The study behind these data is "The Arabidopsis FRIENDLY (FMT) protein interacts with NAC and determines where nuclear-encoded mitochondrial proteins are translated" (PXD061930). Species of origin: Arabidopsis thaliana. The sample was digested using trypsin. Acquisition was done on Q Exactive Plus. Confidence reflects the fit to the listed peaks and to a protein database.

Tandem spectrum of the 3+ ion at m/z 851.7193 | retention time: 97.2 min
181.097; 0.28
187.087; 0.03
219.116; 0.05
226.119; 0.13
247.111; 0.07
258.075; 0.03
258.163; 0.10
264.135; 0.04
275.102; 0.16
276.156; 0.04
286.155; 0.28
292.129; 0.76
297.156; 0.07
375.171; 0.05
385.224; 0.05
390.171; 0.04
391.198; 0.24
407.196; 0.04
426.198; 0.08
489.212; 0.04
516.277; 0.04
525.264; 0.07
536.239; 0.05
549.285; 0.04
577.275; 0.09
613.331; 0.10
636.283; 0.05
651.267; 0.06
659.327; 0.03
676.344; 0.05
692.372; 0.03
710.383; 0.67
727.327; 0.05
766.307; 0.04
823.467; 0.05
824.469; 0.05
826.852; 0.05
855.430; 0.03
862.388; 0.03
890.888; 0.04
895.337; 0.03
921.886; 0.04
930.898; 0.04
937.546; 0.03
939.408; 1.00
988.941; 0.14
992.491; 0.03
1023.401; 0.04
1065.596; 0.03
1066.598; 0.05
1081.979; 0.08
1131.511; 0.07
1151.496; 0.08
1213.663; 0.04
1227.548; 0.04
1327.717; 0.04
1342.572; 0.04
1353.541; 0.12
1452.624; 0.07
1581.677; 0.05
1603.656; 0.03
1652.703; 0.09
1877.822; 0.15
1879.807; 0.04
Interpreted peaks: y2 +EK 276.156, y3 +M 407.196, y4 +E 536.239, y5 +D 651.267, y6 +D 766.307, y7 +E 895.337, y8 +Q 1023.401, y9 +K 1151.496, y11 +SD 1353.541, y12 +V 1452.624, y13 +E 1581.677, y14 +A 1652.703, y14^2 826.852, y15^2 +Q 890.888, y16 +P 1877.822, y16^2 939.408, y17^2 +V 988.941, y18^2 +W 1081.979, y19^2 +V 1131.511, b2 +YQ 292.129, b3 +V 391.198, b4 +W 577.275, b5 +V 676.344, y3-NH3 390.171, y16-NH3^2 930.898, b2-NH3 275.102, b5-NH3 659.327, a2 264.135, a4 549.285, internal-PQ 226.119, internal-VW-CO 258.163, internal-VW 286.155, internal-PQA 297.156, internal-VWV 385.224, internal-PQAE 426.198, internal-PQAEV 525.264
Likeliest peptide: YQVWVPQAEVSDKQEDDEMEK
ID confidence: confident
Matched intensity: 68% | Bonds covered: 17 of 20 | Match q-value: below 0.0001 | Measured neutral mass: 2552.136 Da | Stretches of unproven order: Y1-Q2, S11-D12, E20-K21
Looks chimeric with: M[Oxidation]VQNFELLPPPGQSK [z=2] - b2 247.111, b3 375.171, b4 489.212, y5 516.277, y6 613.331, b5 636.283, y7 710.383, y8 823.467, y10 1065.596